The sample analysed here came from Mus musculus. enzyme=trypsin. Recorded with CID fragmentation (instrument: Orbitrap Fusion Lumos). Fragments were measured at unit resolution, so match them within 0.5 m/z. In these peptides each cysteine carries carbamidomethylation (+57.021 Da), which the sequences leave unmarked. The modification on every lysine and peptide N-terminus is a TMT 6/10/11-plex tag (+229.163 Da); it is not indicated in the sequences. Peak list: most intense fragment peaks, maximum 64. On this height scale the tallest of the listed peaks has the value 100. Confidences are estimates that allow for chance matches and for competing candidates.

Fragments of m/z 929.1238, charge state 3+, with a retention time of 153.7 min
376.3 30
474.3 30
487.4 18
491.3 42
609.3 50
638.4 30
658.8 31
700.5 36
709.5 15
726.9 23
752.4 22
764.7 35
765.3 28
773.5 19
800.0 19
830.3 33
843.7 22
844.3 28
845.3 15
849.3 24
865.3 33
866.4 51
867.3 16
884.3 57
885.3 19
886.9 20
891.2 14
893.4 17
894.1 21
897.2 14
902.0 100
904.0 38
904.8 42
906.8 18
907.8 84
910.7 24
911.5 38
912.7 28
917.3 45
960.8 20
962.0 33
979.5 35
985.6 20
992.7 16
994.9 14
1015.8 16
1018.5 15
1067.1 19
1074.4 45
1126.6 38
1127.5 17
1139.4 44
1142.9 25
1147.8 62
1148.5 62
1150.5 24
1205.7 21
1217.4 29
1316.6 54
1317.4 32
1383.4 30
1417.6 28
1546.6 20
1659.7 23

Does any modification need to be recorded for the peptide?
Yes. Reportable: oxidation on M13.

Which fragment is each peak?
376.3 = y(1), 491.3 = y(2), 638.4 = y(3), 752.4 = y(4), 866.4 = y(5), 979.5 = y(6), 1126.6 = y(7), 906.8 = y(13)^2, 487.4 = b(6)^2, 1217.4 = b(8), 1316.6 = b(9), 658.8 = b(9)^2, 1417.6 = b(10), 709.5 = b(10)^2, 1546.6 = b(11), 1659.7 = b(12), 830.3 = b(12)^2, 904.0 = b(13)^2, 960.8 = b(14)^2, 1074.4 = b(16)^2, 1148.5 = b(17)^2, 474.3 = y(2)-NH3, 700.5 = b(10)-H2O^2, 726.9 = y(10)-NH3^2 or y(10)-H2O^2, 849.3 = y(12)^2 or y(5)-NH3, 1205.7 = b(18)^2 or y(18)-H2O^2, 867.3 = y(5) 13C, 1127.5 = y(7) 13C, 1317.4 = b(9) 13C

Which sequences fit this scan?
* QCQQQADEVTEIM[Oxidation]LNNFDK	0.99